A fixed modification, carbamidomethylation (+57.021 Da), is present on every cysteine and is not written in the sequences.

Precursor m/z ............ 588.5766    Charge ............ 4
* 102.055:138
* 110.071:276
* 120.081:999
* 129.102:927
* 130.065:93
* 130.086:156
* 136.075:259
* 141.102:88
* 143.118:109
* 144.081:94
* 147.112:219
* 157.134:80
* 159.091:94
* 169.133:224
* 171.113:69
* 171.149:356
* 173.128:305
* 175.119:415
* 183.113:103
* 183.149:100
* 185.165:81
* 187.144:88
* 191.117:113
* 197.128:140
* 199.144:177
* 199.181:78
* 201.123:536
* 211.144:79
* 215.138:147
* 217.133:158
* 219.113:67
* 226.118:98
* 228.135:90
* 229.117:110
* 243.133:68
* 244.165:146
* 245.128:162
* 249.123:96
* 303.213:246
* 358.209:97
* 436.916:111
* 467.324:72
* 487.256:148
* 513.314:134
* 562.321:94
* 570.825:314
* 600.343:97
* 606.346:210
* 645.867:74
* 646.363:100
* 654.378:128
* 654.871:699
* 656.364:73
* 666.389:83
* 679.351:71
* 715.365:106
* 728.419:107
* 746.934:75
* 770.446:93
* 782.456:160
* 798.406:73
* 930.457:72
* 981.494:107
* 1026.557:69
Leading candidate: PFLELDTNLPAN[+0.9840]RVPAGLEKR - secure
Modifications: deamidation on N12; Molecular formula: C105H171N29O32; Monoisotopic mass: 2350.2645 Da; Precursor error: +5.4 ppm; Bonds covered: 13 of 20; Measured neutral mass: 2350.277 Da; Order not shown by the fragments: P1-F2, T7-N8, R13-V14, P15-E19
Labelled peaks:
| m/z | ion |
|---|---|
| 102.055 | imm E |
| 120.081 | imm F |
| 143.118 | GL-28 internal |
| 169.133 | VP-28 internal |
| 171.113 | GL internal |
| 175.119 | y1 |
| 183.149 | LP-28 internal |
| 197.128 | VP internal |
| 201.123 | LD-28 internal |
| 211.144 | LP internal |
| 215.138 | LE-28 internal |
| 217.133 | a2 |
| 226.118 | PAG internal |
| 228.135 | NL internal |
| 229.117 | LD internal |
| 243.133 | LE internal |
| 245.128 | b2 |
| 303.213 | y2 |
| 358.209 | b3 |
| 436.916 | y12^3 |
| 487.256 | b4 |
| 513.314 | y9^2 |
| 570.825 | y10^2 |
| 600.343 | b5 |
| 606.346 | y11^2 |
| 645.867 | y12-18^2 |
| 646.363 | y12-17^2 |
| 654.871 | y12^2 |
| 656.364 | y6-17 |
| 715.365 | b6 |
| 770.446 | y7 |
| 798.406 | b7-18 |
| 930.457 | b8 |

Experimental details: In terms of species, the sample is from Homo sapiens. Recorded for this sample: material: peripheral blood mononuclear cells; treatment: untreated control; extract: cytoplasmic proteins; method: LC-MS/MS, Q Exactive. The proteins underwent trypsin digestion. Method used for fragmentation: HCD.